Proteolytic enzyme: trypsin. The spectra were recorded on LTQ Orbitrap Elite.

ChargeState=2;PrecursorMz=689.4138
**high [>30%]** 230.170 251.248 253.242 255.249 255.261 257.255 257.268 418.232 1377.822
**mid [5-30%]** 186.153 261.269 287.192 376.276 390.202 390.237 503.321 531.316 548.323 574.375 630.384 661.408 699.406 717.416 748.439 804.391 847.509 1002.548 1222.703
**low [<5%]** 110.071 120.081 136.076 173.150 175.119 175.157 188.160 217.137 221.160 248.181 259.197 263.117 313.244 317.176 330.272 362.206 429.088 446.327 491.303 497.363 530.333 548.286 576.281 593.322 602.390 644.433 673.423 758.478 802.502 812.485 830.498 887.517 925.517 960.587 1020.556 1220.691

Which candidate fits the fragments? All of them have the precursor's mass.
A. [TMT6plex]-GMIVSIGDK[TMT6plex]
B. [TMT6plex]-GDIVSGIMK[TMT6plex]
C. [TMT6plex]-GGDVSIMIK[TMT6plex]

Candidate A.

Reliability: firm, 99%
What each peak is: intact tag at 230.170; a1 at 259.197; b1 at 287.192; y1 at 376.276; a2 at 390.237; b2 at 418.232; y2 at 491.303; a3 at 503.321; b3 at 531.316; y3 at 548.323; a4 at 602.390; b4 at 630.384; y4 at 661.408; b5-H2O at 699.406; b5 at 717.416; y5 at 748.439; a6 at 802.502; b6-H2O at 812.485; b6 at 830.498; y6 at 847.509; b7 at 887.517; y7 at 960.587; b8 at 1002.548; precursor at 1377.822